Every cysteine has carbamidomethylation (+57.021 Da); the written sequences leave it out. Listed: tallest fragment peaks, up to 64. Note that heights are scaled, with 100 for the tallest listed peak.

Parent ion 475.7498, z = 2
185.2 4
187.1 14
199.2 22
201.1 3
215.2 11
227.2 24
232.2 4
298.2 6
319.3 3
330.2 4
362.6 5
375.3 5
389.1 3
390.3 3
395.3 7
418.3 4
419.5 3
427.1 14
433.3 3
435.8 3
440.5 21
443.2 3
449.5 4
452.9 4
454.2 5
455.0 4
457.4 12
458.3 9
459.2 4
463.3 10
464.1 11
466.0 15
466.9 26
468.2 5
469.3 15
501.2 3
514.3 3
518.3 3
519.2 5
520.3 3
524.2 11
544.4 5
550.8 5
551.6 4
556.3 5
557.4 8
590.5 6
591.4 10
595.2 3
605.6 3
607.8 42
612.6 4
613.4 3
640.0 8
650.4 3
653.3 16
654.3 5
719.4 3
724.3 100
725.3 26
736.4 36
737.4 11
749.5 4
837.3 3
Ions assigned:
232.2	y2
395.3	y3
524.2	y4
653.3	y5
724.3	y6
837.3	y7
227.2	b2
298.2	b3
427.1	b4
556.3	b5
719.4	b6
215.2	y2-NH3
199.2	a2
466.9	precursor-H2O 2+
654.3	y5 iso1
725.3	y6 iso1
Interpretation: LLAEEYGR
Conf.: near certain
Chemical formula: C42H67N11O14
Monoisotopic mass: 949.4869 Da
Mass error: -1.9 ppm
Matched intensity: 45%
Bonds covered: 6 of 7

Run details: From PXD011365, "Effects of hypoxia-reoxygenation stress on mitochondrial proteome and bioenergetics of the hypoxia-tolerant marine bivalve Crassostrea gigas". Organism(s): Magallana gigas. Experimental condition: material: gill mitochondria; extract: phosphoprotein-enriched mitochondrial proteins. Peptides were produced with trypsin as the protease. Fragmentation: CID. MS2 resolution: low (0.5 m/z tolerance).